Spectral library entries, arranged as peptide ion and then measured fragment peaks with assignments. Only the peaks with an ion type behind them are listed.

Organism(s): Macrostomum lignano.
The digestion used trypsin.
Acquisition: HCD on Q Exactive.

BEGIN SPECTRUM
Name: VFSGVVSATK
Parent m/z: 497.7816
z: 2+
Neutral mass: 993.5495
mz  RelativeIntensity  ion
120.08  9999  immonium F
129.10  2412  y(1)-H2O
130.09  703  y(1)-NH3
147.11  1167  y(1)
219.15  5082  a(2)
244.13  1064  internal-SGV
247.14  1122  b(2)
248.16  757  y(2)
319.20  636  y(3)
406.23  1411  y(4)
505.30  586  y(5)
748.42  1277  y(8)
END SPECTRUM
How sure: secure

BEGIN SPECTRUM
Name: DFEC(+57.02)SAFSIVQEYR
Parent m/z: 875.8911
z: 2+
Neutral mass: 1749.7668
mz  RelativeIntensity  ion
102.06  796  immonium E
120.08  3098  immonium F
133.04  1263  immonium C(cam)
136.08  594  immonium Y
175.12  2671  y(1)
235.11  9999  a(2)
248.07  486  internal-C(+57.02)S
263.10  5351  b(2)
272.07  767  internal-EC(+57.02)-H2O
277.12  1021  internal-FE
290.08  1060  internal-EC(+57.02)
301.10  1061  internal-C(+57.02)SA-H2O
319.11  925  internal-C(+57.02)SA
321.16  495  y(2)-NH3
338.18  3164  y(2)
392.15  2459  b(3)
437.15  512  internal-FEC(+57.02)
467.22  1584  y(3)
578.26  497  y(4)-NH3
595.28  2846  y(4)
694.35  3835  y(5)
807.44  2086  y(6)
894.47  6327  y(7)
1041.53  5888  y(8)
1112.57  3105  y(9)
1199.60  4309  y(10)
1359.64  2773  y(11)
1488.67  695  y(12)
END SPECTRUM
How sure: secure

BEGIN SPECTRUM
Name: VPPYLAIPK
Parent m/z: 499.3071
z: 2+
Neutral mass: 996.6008
mz  RelativeIntensity  ion
129.10  3485  y(1)-H2O
136.08  2670  immonium Y
147.11  2073  y(1)
169.13  9403  a(2)
197.13  4186  b(2)
226.15  2437  y(2)-H2O
244.17  9350  y(2)
374.21  3720  internal-PYL
401.25  3126  y(7)²⁺
445.24  9999  internal-PYLA
449.77  6253  y(8)²⁺
542.30  3867  internal-PPYLA
558.33  3472  internal-PYLAI
655.38  4037  internal-PPYLAI
801.49  3890  y(7)
END SPECTRUM
How sure: secure

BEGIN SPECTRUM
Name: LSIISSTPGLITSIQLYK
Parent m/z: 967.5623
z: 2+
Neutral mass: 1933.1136
mz  RelativeIntensity  ion
147.11  954  y(1)
173.13  1460  a(2)
183.11  935  b(2)-H2O
199.18  1423  internal-II-CO
201.12  5322  b(2)
227.18  770  internal-II
268.17  1267  internal-PGL
296.20  9999  b(3)-H2O
310.18  1267  y(2)
314.21  5454  b(3)
381.25  971  internal-PGLI
399.30  1080  a(4)
401.24  1017  internal-SIIS
427.29  837  b(4)
482.30  998  internal-PGLIT
533.31  743  y(4)-H2O
551.32  2597  y(4)
664.40  1705  y(5)
751.43  1300  y(6)
852.48  1935  y(7)
965.56  1117  y(8)
1135.67  767  y(10)
1232.72  7734  y(11)
1333.77  842  y(12)
1420.80  1138  y(13)
1507.84  2058  y(14)
END SPECTRUM
How sure: secure

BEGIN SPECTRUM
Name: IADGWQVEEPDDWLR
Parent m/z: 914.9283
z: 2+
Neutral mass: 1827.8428
mz  RelativeIntensity  ion
101.07  1244  immonium Q
157.13  1995  a(2)
159.09  6882  immonium W
175.12  4426  y(1)
185.13  2415  b(2)
200.14  862  internal-QV-CO
216.11  1292  internal-GW-CO
228.13  839  internal-QV
244.09  1143  internal-ADG
244.11  2504  internal-GW
300.16  1326  b(3)
315.15  1247  internal-WQ
357.18  1762  b(4)
359.14  3310  internal-DGW
372.17  1654  internal-GWQ
430.17  2401  internal-ADGW
474.28  6293  y(3)
487.19  1514  internal-DGWQ
515.26  3128  a(5)
543.26  1465  b(5)
589.31  3904  y(4)
671.32  1232  b(6)
801.39  9999  y(6)
930.43  4898  y(7)
1041.46  1508  y(8)-H2O
1059.48  8548  y(8)
1158.54  7375  y(9)
1268.59  1328  y(10)-H2O
1269.58  2983  y(10)-NH3
1286.60  3877  y(10)
END SPECTRUM
How sure: secure